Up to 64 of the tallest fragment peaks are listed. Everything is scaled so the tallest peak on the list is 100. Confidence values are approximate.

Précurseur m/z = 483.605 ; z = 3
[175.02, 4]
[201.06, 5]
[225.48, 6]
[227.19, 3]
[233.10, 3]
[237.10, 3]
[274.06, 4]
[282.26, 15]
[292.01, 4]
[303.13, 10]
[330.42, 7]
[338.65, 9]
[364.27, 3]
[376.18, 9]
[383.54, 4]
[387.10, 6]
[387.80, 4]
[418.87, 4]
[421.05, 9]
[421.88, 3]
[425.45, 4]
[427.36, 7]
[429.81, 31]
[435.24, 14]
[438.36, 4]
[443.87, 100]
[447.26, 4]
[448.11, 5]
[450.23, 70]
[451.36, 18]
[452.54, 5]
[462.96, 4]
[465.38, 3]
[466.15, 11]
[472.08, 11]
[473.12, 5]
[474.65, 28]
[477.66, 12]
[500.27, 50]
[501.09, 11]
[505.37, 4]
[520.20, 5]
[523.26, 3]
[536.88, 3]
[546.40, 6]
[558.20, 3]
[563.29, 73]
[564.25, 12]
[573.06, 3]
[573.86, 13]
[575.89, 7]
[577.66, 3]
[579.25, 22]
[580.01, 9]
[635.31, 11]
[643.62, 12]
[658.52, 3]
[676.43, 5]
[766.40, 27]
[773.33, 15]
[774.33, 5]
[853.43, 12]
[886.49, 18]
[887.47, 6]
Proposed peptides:
- YQRPDLLLFQR - 0.99
Modifications: none
Chemical formula: C67H105N19O17
Taxon: Homo sapiens
Residues whose order the peaks leave open: P4-L6
Fragment matches:
y1+	175.02
b2-H2O+	274.06
y4++	282.26
b2+	292.01
y2+	303.13
y5++	338.65
b7++	443.87
b3+	448.11
y3+	450.23
y3+ 13C	451.36
prec-H2O+++	477.66
b8++	500.27
y4+	563.29
y4+ 13C	564.25
b9++	573.86
y9++	579.25
y10++	643.62
y5+	676.43
b6+	773.33
b6+ 13C	774.33
b7+	886.49

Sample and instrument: Origin (species): Homo sapiens. Enzyme: trypsin. Tandem mass spectra were obtained on Orbitrap Fusion Lumos by means of CID fragmentation. Low-resolution MS/MS; allow 0.5 m/z on fragment masses.